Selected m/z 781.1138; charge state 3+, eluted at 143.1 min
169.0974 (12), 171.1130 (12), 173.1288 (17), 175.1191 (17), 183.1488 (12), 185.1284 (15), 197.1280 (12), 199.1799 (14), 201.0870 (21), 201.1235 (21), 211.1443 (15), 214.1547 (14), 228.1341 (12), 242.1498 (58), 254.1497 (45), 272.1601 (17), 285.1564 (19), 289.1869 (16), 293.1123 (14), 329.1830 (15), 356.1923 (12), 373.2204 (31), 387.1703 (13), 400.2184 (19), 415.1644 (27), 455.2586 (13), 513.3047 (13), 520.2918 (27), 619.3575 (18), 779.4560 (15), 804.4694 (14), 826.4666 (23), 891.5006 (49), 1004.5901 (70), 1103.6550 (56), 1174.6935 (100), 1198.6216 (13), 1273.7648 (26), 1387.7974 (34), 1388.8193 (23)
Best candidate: ASLQLAEAGLNVAVLSK(cam)VFPTR 0.90
Modifications: carbamidomethylation on K17; Formula: C105H177N29O31; Intensity explained: 79%; Bonds covered: 15 of 21; Protein match: Succinate dehydrogenase flavoprotein subunit (sdhA, Q1LKG5)
Marked peaks: {"171.11": "internal GL", "173.13": "internal SL-CO", "175.12": "y1", "185.13": "internal LA", "201.09": "internal AE", "201.12": "internal SL", "214.15": "internal LQ-CO", "228.13": "internal LN", "242.15": "internal LQ", "254.15": "b3-H2O", "272.16": "b3", "285.16": "internal GLN", "329.18": "internal SLQ", "356.19": "y3-NH3", "373.22": "y3", "400.22": "b4", "513.30": "b5", "520.29": "y4", "619.36": "y5", "779.46": "y14++", "804.47": "y6", "891.50": "y7", "1004.59": "y8", "1103.66": "y9", "1174.69": "y10", "1273.76": "y11", "1387.80": "y12"}

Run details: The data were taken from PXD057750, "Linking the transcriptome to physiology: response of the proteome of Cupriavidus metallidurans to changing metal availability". This one is from Cupriavidus metallidurans CH34. Experimental condition: medium: Tris-buffered mineral salt medium with sodium gluconate. The proteins were cleaved with trypsin. Instrument used: Orbitrap Exploris 480. Fragmentation used: HCD.